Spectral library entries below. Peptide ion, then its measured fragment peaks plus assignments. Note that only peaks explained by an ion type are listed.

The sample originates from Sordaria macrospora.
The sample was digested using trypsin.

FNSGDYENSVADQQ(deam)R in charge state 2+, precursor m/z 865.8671
120.081=79 [F immonium]
136.076=19 [Y immonium]
175.119=22 [y1]
202.082=11 [internal-NS]
234.124=10 [a2]
245.092=23 [b2-NH3]
260.087=12 [internal-SGD]
262.118=58 [b2]
293.113=8 [internal-YE]
304.162=11 [y2]
332.124=5 [b3-NH3]
349.150=15 [b3]
374.130=10 [internal-NSGD]
389.145=5 [b4-NH3]
415.196=4 [y3-NH3]
432.220=58 [y3]
503.190=6 [b5-H2O]
504.174=17 [b5-NH3]
521.198=9 [b5]
547.246=38 [y4]
618.284=99 [y5]
717.352=43 [y6]
796.281=7 [b7-NH3]
804.384=59 [y7]
918.426=100 [y8]
1029.456=16 [y9-H2O]
1047.469=74 [y9]
1193.501=4 [y10-NH3]
1194.514=6 [y10-NH3 isotope]
1210.533=53 [y10]
1308.523=4 [y11-NH3]
1325.552=16 [y11]
1326.555=19 [y11 isotope]
1382.578=23 [y12]
1383.581=36 [y12 isotope]
1452.588=11 [y13-NH3]
1469.621=12 [y13]
Assignment confidence: near certain, 98%